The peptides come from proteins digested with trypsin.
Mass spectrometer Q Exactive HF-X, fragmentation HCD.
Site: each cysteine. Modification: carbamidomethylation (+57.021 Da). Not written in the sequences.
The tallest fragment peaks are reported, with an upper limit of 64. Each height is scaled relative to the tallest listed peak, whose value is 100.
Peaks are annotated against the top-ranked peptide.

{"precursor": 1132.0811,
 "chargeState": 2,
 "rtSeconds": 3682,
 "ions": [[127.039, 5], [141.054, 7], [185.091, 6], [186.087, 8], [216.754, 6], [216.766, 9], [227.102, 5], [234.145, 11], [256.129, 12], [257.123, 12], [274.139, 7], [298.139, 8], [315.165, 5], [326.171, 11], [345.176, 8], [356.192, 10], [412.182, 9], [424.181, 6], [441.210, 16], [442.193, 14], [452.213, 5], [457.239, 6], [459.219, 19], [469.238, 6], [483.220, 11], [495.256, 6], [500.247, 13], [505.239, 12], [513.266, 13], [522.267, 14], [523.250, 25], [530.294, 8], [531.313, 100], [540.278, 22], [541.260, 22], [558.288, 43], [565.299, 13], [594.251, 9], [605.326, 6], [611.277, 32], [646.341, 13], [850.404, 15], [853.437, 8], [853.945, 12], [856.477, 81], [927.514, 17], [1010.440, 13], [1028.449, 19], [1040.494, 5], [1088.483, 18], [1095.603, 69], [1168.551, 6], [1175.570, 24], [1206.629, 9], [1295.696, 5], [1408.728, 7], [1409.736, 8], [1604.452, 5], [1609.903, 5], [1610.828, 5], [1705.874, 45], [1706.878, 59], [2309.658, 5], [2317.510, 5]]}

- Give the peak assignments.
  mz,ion
234.145,y2
531.313,y5
646.341,y6
856.477,y8
927.514,y9
1095.603,y11
1705.874,y17
853.437,y17^2
274.139,b3
345.176,b4
459.219,b5
558.288,b6
1040.494,b11
1168.551,b12
1206.629,y12-NH3
185.091,b2-H2O
256.129,b3-H2O
441.210,b5-H2O
442.193,b5-NH3
540.278,b6-H2O
541.260,b6-NH3
530.294,a6
186.087,internal AN
227.102,internal PE
257.123,internal AAN
298.139,internal PEA
326.171,internal VPE
356.192,internal AANV
412.182,internal PEAN
483.220,internal PEANA
565.299,internal PAAPID
611.277,internal PEANAQ
853.945,y17^2 isotope
1706.878,y17 isotope

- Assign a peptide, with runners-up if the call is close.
  TTAANVPEANAQPAAPIDPSISK - 99%

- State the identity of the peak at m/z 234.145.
  m/z 234.145 is y2: the last 2 residues (SK), charge 1+.

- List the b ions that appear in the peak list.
  b3, b4, b5, b6, b11 and b12.